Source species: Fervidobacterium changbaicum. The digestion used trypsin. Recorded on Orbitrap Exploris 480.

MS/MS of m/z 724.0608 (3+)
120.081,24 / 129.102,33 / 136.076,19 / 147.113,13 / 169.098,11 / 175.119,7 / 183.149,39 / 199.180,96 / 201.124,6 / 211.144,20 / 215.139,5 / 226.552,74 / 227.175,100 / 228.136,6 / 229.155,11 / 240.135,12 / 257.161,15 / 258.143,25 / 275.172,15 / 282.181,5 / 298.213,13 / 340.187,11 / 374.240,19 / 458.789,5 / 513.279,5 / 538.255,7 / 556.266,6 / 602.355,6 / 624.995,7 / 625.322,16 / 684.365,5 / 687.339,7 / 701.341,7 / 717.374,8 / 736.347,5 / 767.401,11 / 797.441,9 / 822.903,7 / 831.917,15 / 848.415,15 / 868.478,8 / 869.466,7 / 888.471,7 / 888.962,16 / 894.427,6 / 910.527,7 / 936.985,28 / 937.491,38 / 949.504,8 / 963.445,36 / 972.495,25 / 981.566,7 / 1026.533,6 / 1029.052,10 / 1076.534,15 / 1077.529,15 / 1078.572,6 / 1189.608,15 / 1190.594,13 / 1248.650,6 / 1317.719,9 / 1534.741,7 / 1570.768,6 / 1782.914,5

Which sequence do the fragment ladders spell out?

A precursor at m/z 724.0608 with charge 3+ means a neutral mass of 2169.161 Da.

The y series is read from the C-terminus and starts from water plus a proton (19.018):
y1 147.113: +128.095 = K
y2 275.172: +128.059 = Q
y3 374.240: +99.068 = V
y5 602.355: +228.115 = perhaps D + L/I, or E + V (order unknown)
y6 717.374: +115.019 = D
y7 848.415: +131.041 = M
y8 963.445: +115.030 = D
y9 1076.534: +113.089 = L/I
y10 1189.608: +113.074 = L/I
y11 1317.719: +128.111 = K
From the last y ion up to MH+: 852.45 = residues not identified by this step

Start at 1.007 (a proton) and follow the b series from the N-terminus:
b2 227.175: +226.168 = a mass that would fit L/I + L/I
b3 298.213: +71.038 = A
b 981.566: +683.353 = residues not identified by this step

b 298.213 plus y 1317.719 differs from the neutral mass plus two protons by 555.24 = residues not identified by this step

What the steps support is (226.168 Da)A(555.24 Da)KLLDMD(228.115 Da)VQK; they leave the rest open. Leu and Ile weigh the same, so both are written L.

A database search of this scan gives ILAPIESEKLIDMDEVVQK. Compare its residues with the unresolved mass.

226.168 = IL (calculated 226.168)
555.24 = PIESE (calculated 555.254)
228.115 = EV (calculated 228.111)
Whole peptide: calculated 2169.160 Da, measured 2169.161.

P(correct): 99%
What each peak is: 129.10 is y1-H2O, 147.11 is y1, 169.10 is internal-AP, 183.15 is internal-PI-CO, 199.18 is a2, 211.14 is internal-PI, 227.18 is b2, 228.14 is internal-VQ, 257.16 is y2-H2O, 258.14 is y2-NH3, 275.17 is y2, 282.18 is internal-LAP, 298.21 is b3, 340.19 is internal-PIE, 374.24 is y3, 556.27 is internal-PIESE, 602.36 is y5, 625.00 is y16^3, 717.37 is y6, 767.40 is y13^2, 822.90 is y14-H2O^2, 831.92 is y14^2, 848.42 is y7, 888.47 is y15^2, 936.99 is y16^2, 937.49 is y16^2 iso1, 963.45 is y8, 972.50 is y17^2, 981.57 is b9, 1029.05 is y18^2, 1076.53 is y9, 1077.53 is y9 iso1, 1189.61 is y10, 1317.72 is y11